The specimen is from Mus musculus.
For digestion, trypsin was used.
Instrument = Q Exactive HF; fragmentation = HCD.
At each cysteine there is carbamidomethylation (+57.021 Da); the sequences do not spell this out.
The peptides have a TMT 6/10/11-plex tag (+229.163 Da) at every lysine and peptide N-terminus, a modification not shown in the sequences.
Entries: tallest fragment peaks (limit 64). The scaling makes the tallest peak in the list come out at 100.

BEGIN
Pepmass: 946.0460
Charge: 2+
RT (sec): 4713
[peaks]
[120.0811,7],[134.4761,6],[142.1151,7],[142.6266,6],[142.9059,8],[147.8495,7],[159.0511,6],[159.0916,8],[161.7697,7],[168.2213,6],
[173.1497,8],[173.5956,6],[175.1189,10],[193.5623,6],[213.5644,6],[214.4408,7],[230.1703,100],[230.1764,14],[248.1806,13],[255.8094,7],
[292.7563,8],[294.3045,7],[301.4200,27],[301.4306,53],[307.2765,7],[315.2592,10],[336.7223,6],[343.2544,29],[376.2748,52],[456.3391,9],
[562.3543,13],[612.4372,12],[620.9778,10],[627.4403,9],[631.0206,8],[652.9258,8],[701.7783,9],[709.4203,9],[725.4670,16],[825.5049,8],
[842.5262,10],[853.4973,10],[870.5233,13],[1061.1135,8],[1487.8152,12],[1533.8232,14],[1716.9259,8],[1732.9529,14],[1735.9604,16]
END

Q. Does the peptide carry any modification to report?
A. No modifications to list.

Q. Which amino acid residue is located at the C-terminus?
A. Lysine, written K.

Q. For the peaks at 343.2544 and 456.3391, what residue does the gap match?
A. The spacing comes out at 113.0847. That corresponds to leucine or isoleucine (L/I), residue mass 113.0841.

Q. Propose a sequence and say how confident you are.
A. ILREEGPSAFWK
Confidence: 0.99
Next best: n/a

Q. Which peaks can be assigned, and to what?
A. 120.0811 immonium F, 159.0916 immonium W, 230.1703 cleaved tag, 315.2592 a1, 343.2544 b1, 376.2748 y1, 456.3391 b2, 562.3543 y2, 612.4372 b3, 709.4203 y3, 842.5262 a5, 853.4973 b5-NH3, 870.5233 b5